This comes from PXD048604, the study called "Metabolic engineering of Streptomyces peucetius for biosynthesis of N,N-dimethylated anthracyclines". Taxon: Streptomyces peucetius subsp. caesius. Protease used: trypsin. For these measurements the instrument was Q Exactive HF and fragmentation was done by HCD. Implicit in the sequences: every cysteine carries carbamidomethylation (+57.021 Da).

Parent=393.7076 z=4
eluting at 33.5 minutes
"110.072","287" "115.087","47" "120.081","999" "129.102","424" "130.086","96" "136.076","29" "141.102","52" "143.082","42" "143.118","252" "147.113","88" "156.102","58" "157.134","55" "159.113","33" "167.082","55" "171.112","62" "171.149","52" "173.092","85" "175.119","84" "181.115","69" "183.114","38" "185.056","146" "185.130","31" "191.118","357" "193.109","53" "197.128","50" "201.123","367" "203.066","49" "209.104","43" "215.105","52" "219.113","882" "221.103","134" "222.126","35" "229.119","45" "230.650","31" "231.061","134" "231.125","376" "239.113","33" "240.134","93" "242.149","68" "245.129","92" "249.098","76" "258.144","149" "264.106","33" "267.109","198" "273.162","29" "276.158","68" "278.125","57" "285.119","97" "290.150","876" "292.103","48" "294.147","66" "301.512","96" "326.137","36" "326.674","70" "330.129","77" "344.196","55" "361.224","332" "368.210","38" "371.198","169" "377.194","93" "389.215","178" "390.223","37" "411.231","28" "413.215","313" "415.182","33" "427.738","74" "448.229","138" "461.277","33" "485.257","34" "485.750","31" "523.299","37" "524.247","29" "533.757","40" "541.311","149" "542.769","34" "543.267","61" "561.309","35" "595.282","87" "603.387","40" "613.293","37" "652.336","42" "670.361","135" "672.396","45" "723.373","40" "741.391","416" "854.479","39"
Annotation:
- 110.072: imm(H)
- 115.087: int. AA-CO
- 120.081: imm(F)
- 129.102: y1-H2O
- 130.086: y1-NH3
- 143.082: int. AA
- 143.118: int. AV-CO
- 147.113: y1
- 157.134: int. IA-CO
- 171.112: int. AV
- 185.130: int. IA
- 191.118: a2
- 201.123: int. DI-CO
- 203.066: int. DD-CO
- 215.105: int. VD
- 219.113: b2
- 229.119: int. DI
- 231.061: int. DD
- 239.113: int. HE-CO
- 242.149: int. AAV
- 249.098: int. HE-H2O
- 258.144: y2-H2O
- 267.109: int. HE
- 276.158: y2
- 290.150: b3
- 326.674: y5-H2O 2+
- 330.129: int. VDD
- 361.224: a4
- 371.198: y6 2+
- 389.215: b4
- 413.215: y3
- 415.182: int. DDIA
- 427.738: y7 2+
- 485.257: y8 2+
- 523.299: y4-H2O
- 524.247: int. EKHE
- 533.757: y9-H2O 2+
- 541.311: y4
- 542.769: y9 2+
- 652.336: y5-H2O
- 670.361: y5
- 723.373: y6-H2O
- 741.391: y6
- 854.479: y7
Rank 1: FAAVVDDIAEKHEK, probability 0.99
Mass error: +1.4 ppm
Matched intensity: 74%
Bond coverage: 12 of 13
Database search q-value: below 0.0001
Measured neutral mass: 1570.801 Da